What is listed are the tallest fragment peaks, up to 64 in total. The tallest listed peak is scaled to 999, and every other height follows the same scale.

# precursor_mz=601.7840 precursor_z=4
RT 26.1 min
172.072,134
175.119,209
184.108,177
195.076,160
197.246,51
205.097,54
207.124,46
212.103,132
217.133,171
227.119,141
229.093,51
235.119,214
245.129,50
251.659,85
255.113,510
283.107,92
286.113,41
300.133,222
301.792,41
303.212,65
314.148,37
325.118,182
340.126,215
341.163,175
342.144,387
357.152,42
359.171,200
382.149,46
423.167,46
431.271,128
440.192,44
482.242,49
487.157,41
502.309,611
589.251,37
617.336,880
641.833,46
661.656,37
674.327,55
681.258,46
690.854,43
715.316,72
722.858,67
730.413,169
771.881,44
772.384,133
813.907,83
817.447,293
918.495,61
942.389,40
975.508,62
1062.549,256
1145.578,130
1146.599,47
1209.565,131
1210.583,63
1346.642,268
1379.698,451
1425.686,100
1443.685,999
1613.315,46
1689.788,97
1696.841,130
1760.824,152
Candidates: {"NPFGGGNAM[Oxidation]VPHM[Oxidation]SGTSLDAQKR": "99%"}
Elemental formula: C99H158N32O34S2
Theoretical neutral mass: 2403.1060 Da
Error: +0.4 ppm
Intensity explained: 75%
Bonds covered: 18 of 22
Precursor neutral mass: 2403.107 Da
Order not fixed by the main ion series: N1-P2, G4-N7
Annotation: 172.07 is internal GN | 175.12 is y1 | 184.11 is a2 | 195.08 is b2-17 | 205.10 is internal FG | 207.12 is internal PH-28 | 212.10 is b2 | 217.13 is internal PF-28 | 229.09 is internal GGN | 235.12 is internal PH | 245.13 is internal PF | 251.66 is y4^2+ | 286.11 is internal GGGN | 303.21 is y2 | 341.16 is b3-18 | 342.14 is b3-17 | 359.17 is b3 | 431.27 is y3 | 502.31 is y4 | 589.25 is b12-18^2+ | 617.34 is y5 | 715.32 is b8 | 730.41 is y6 | 771.88 is y14^2+ | 817.45 is y7 | 918.50 is y8 | 975.51 is y9 | 1062.55 is y10 | 1145.58 is y11-64 | 1209.57 is y11 | 1346.64 is y12 | 1379.70 is y13-64 | 1425.69 is y13-18 | 1443.69 is y13 | 1689.79 is y15 | 1696.84 is y16-64 | 1760.82 is y16

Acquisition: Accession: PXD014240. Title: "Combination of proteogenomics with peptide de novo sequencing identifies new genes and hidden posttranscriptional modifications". Sample from Sordaria macrospora. The sample: strain: R19027 (wild type); genotype: wild type; genome: PRJNA391581; material: mycelium; time: 7 days; medium: BMM liquid medium; method: trypsin digestion, pH 8. The digest was prepared with trypsin.